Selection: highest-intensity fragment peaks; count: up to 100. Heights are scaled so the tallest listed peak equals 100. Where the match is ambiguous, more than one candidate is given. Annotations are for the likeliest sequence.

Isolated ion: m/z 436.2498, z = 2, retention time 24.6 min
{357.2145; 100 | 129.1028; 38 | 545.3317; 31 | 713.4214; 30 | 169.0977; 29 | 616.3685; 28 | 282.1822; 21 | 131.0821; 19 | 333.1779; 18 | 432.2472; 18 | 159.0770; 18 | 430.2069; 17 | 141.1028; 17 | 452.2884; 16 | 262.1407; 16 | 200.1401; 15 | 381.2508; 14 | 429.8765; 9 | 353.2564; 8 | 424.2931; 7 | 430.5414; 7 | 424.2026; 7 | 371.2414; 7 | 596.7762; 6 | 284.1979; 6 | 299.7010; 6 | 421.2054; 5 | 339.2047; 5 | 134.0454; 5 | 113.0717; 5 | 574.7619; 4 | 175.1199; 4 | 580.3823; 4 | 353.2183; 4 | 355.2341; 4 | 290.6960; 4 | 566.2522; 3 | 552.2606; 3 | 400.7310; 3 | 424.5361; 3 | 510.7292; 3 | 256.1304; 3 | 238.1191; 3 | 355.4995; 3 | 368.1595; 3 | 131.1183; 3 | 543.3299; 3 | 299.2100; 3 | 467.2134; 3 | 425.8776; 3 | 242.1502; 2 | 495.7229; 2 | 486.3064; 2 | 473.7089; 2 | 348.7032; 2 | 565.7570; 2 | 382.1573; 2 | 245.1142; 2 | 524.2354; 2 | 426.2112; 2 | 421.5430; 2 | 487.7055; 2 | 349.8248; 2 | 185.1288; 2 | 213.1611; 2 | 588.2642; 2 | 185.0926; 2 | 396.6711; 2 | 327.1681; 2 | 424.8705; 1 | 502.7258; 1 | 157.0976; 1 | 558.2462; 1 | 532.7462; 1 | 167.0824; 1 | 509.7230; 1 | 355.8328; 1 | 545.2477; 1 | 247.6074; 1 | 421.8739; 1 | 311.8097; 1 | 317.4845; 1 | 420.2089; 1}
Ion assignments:
y1 134.0454
y2 262.1407
y3 333.1779
y4 432.2472
y5 545.3317
y6 616.3685
y7 713.4214
y7 2+ 357.2145
y8 2+ 400.7310
b2 159.0770
b3 256.1304
b4 327.1681
y2-NH3 245.1142
y7-NH3 2+ 348.7032
b3-H2O 238.1191
a2 131.0821
PA-CO internal 141.1028
SP-CO internal 157.0976
SP-H2O internal 167.0824
PA internal 169.0977
SP internal 185.0926
AL internal 185.1288
AK internal 200.1401
LV internal 213.1611
PAL internal 282.1822
ALV internal 284.1979
VAK internal 299.2100
ALVA internal 355.2341
PALV internal 381.2508
PALVA internal 452.2884
PALVAK internal 580.3823
Putative peptide: ASPALVAKD - 99%
Elemental formula: C38H66N10O13
Calculated mass: 870.4811 Da
Explained intensity: 67%
Backbone bonds with an ion: 8 of 8
From protein: Signal transducing adapter molecule 1 (STAM, Q92783)
Precursor neutral mass: 870.485 Da
Order not shown by the fragments: none

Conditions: Taxonomy: Homo sapiens. Fragment ions were generated by HCD.